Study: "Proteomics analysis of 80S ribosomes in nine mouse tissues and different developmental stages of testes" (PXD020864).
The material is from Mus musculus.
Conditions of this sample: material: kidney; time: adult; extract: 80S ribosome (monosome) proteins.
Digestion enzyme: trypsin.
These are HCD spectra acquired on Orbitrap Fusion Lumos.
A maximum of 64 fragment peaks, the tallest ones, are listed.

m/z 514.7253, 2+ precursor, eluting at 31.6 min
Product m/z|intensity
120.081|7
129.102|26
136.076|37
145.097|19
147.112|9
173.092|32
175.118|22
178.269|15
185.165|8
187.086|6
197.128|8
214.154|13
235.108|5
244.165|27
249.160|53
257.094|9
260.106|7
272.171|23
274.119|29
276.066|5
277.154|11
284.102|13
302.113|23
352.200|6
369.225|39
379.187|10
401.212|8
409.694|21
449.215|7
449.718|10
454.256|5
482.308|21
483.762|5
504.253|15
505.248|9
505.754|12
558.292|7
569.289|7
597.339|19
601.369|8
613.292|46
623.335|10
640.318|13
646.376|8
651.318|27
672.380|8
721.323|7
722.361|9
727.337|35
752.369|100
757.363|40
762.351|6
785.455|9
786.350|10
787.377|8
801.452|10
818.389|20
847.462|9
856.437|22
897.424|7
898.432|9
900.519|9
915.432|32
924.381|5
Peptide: DWNPDEPR
Confidence in the match: 0.99
Alternatives: none close
Molecular formula: C44H61N13O16
Mass error: +0.1 ppm
Neutral mass: 1027.436 Da
Residues whose order the peaks leave open: D1-W2, P4-D5
Identified fragments: y(1)+ = 175.118, y(2)+ = 272.171, y(3)+ = 401.212, y(5)+ = 613.292, y(6)+ = 727.337, b(2)+ = 302.113, b(2)-H2O+ = 284.102, a(2)+ = 274.119
Likely also present: TAVC[Carbamidomethyl]DIPPR/2 at m/z 514.76, with b(2)+ = 173.092, y(3)+ = 369.225, y(4)+ = 482.308, y(6)+ = 757.363, y(7)+ = 856.437